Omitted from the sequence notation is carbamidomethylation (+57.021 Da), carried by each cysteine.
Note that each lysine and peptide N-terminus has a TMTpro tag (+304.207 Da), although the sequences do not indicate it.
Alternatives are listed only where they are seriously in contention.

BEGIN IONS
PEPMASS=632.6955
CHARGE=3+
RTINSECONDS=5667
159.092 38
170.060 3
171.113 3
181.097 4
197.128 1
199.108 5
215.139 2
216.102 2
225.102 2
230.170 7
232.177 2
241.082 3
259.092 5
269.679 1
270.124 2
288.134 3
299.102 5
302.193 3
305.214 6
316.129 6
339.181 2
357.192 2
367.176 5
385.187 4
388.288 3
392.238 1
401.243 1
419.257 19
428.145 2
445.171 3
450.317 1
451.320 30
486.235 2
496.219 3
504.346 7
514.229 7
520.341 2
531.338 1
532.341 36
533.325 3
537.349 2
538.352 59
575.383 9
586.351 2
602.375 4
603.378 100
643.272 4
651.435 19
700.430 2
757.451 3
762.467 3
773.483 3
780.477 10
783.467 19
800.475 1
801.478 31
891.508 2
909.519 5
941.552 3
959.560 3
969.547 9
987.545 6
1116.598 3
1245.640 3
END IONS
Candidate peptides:
1. NLAPTWEELSK, probability 0.99
PTMs: only the fixed ones
Mass error: -0.2 ppm
Intensity explained: 87%
Cleavages seen: 10 of 10
Protein match: Thioredoxin domain-containing protein 5 (Txndc5, Q91W90)
Protein positions: 340-350
Observed mass: 1895.065 Da
Residues the ladder does not order: none
Labelled peaks: 603.378 = b3 | 538.352 = y2 | 159.092 = Imm-W | 532.341 = b2 | 801.478 = b5 | 451.320 = y1 | 651.435 = y3 | 419.257 = b1 | 783.467 = b5-H2O | 780.477 = y4 | 575.383 = a3 | 969.547 = b6-H2O | 504.346 = a2 | 514.229 = internal PTWE | 316.129 = internal WE | 305.214 = intact tag | 909.519 = y5 | 199.108 = internal PT | 367.176 = internal PTW-H2O | 259.092 = internal EE | 181.097 = internal PT-H2O | 385.187 = internal PTW | 643.272 = internal PTWEE | 1245.640 = b8 | 445.171 = internal WEE | 1116.598 = b7 | 241.082 = internal EE-H2O | 288.134 = internal TW | 171.113 = internal PT-CO | 762.467 = y4-H2O | 773.483 = a5 | 891.508 = y5-H2O | 700.430 = b4 | 520.341 = y2-H2O | 270.124 = internal TW-H2O | 586.351 = b3-NH3 | 269.679 = y2++

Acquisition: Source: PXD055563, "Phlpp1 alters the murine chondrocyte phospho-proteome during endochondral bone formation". Source organism: Mus musculus. Sample conditions: material: chondrocytes; extract: total protein (unenriched); fraction: 07. Peptides were generated by digestion with trypsin. MS used: Orbitrap Fusion Lumos.